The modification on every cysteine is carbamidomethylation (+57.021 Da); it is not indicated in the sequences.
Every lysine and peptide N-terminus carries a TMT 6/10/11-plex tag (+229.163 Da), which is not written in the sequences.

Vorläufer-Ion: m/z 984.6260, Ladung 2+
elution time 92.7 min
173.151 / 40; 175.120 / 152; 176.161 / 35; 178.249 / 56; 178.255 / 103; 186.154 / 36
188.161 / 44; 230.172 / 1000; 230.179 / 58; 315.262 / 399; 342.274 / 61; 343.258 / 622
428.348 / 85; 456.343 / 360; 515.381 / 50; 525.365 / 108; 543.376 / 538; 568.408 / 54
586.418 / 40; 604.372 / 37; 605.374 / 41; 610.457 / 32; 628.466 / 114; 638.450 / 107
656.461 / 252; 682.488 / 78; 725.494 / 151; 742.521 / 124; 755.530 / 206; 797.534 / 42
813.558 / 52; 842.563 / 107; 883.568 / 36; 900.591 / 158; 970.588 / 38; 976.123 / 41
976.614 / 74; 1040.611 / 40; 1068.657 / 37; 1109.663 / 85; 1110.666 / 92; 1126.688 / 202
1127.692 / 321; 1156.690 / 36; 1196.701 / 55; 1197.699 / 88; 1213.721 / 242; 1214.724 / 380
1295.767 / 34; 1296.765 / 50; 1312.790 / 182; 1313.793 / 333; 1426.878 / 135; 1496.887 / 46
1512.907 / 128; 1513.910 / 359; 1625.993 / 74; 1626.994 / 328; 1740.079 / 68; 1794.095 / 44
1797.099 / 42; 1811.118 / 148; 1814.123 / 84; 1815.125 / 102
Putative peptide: IISIVSPESAPIKR (prob. 99%)
Intensity explained: 63%; Protein: Putative regulatory protein Dhaf_3895 (Dhaf_3895, B8FSC3); Observed mass: 1967.237 Da
Annotation: 175.120 [y1]; 230.172 [tag ion]; 315.262 [a1]; 343.258 [b1]; 428.348 [a2]; 456.343 [b2]; 515.381 [a3]; 525.365 [b3-H2O]; 543.376 [b3]; 568.408 [int. PIK]; 628.466 [a4]; 638.450 [b4-H2O]; 656.461 [b4]; 725.494 [y4-NH3]; 742.521 [y4]; 755.530 [b5]; 813.558 [y5]; 842.563 [b6]; 883.568 [y6-NH3]; 900.591 [y6]; 1068.657 [b8]; 1109.663 [y8-NH3]; 1110.666 [y8-NH3 M+1]; 1126.688 [y8]; 1196.701 [y9-NH3]; 1213.721 [y9]; 1295.767 [y10-NH3]; 1296.765 [y10-NH3 M+1]; 1312.790 [y10]; 1512.907 [y12]; 1625.993 [y13]

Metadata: Sample from Desulfitobacterium hafniense DCB-2. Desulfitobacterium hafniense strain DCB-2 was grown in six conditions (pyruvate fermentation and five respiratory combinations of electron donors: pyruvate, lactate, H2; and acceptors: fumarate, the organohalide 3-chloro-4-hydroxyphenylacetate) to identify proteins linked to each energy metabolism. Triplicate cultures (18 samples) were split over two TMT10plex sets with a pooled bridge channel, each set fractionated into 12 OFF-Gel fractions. Conditions of this sample: strain: DCB-2; material: cells; extract: OFF-Gel peptide fraction; fraction: 12. Digest: trypsin. The peptide ions were fragmented by HCD; the mass spectrometer was Orbitrap Fusion Lumos.